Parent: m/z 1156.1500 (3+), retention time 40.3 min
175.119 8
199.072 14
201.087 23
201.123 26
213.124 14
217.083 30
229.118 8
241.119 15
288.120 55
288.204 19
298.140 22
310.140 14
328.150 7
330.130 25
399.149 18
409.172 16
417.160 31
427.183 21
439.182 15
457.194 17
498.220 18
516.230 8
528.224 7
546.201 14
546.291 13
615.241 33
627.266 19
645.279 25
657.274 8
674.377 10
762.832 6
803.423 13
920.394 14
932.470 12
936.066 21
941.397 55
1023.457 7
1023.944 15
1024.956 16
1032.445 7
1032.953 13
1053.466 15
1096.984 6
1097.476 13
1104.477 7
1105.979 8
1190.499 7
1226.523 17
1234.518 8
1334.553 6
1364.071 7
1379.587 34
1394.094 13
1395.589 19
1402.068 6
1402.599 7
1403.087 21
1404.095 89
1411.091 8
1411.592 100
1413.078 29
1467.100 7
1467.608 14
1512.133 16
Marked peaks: y1 at 175.119, y2 at 288.204, y4 at 546.291, y5 at 674.377, y6 at 803.423, y7 at 932.470, y12++ at 762.832, y17++ at 1032.445, y19++ at 1104.477, y21++ at 1190.499, y25++ at 1334.553, y27++ at 1411.592, b2 at 229.118, b5 at 516.230, b6 at 645.279, y17-NH3++ at 1023.944, y27-CH4SO++ at 1379.587, y27-NH3++ at 1403.087, y28-H2O++ at 1467.100, y28-NH3++ at 1467.608, b3-H2O at 298.140, b4-H2O at 427.183, b5-H2O at 498.220, b6-H2O at 627.266, a2 at 201.123, internal SEA at 288.120, internal EAE at 330.130, internal SEAE at 417.160, y17++ isotope at 1032.953
Top hit: EVSEAEPGGGSSGDSGPPEESGQEM[Oxidation]MEEKEEIR (prob. 0.55); EVSEAEPGGGSSGDSGPPEESGQEMM[Oxidation]EEKEEIR (prob. 0.35)
Source protein: Eukaryotic peptide chain release factor GTP-binding subunit ERF3B (GSPT2, Q8IYD1) | Protein's organism: Homo sapiens | Precursor neutral mass: 3465.428 Da

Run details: Organism: Homo sapiens. Cleavage enzyme: trypsin. Spectra were acquired by HCD fragmentation.